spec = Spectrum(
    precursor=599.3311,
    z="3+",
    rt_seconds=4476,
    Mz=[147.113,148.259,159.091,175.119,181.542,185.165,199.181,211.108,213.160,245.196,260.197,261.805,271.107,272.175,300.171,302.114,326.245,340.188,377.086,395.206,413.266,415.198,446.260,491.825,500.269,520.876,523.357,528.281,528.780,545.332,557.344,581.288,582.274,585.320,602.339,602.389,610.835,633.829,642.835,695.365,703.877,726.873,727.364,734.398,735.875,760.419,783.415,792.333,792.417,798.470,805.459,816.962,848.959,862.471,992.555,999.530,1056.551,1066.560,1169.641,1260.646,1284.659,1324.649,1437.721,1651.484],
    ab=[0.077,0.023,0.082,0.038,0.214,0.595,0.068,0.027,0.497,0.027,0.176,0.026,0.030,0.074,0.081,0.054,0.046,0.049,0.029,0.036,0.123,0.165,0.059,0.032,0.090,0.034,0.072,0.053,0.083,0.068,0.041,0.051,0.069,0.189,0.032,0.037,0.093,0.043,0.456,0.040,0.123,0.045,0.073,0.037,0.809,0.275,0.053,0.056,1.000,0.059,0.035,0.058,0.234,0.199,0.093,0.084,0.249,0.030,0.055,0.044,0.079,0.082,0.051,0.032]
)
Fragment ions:
147.113: y(1)
260.197: y(2)
446.260: y(4)
545.332: y(5)
862.471: y(8)
999.530: y(9)
500.269: y(9)^2
1056.551: y(10)
528.780: y(10)^2
1169.641: y(11)
585.320: y(11)^2
1284.659: y(12)
642.835: y(12)^2
735.875: y(13)^2
792.417: y(14)^2
848.959: y(15)^2
213.160: b(2)
326.245: b(3)
798.470: y(8)-CH4SO
992.555: y(10)-CH4SO
610.835: y(12)-CH4SO^2
633.829: y(12)-H2O^2
703.877: y(13)-CH4SO^2
726.873: y(13)-H2O^2
727.364: y(13)-NH3^2
760.419: y(14)-CH4SO^2
783.415: y(14)-H2O^2
816.962: y(15)-CH4SO^2
695.365: b(13)-H2O^2
185.165: a(2)
272.175: LW-CO internal
300.171: LW internal
302.114: WD internal
415.198: LWD internal
528.281: LLWD internal
159.091: immonium W
Top hit: VLLWDIGHGLM[Oxidation]VGELK (high, 99%)
PTMs: oxidation on M11 | Monoisotopic mass: 1794.9702 Da | Intensity explained: 82% | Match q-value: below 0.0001 | Precursor neutral mass: 1794.971 Da | Residues the ladder does not order: G9-M11, G13-E14

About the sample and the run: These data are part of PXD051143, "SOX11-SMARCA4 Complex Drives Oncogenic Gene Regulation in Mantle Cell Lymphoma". Derived from Homo sapiens. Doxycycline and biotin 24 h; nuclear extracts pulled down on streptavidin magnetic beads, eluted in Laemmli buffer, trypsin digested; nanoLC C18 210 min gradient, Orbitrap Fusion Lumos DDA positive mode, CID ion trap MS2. Proteins were proteolysed with trypsin. MS instrument: Orbitrap Fusion Lumos | fragmentation: HCD.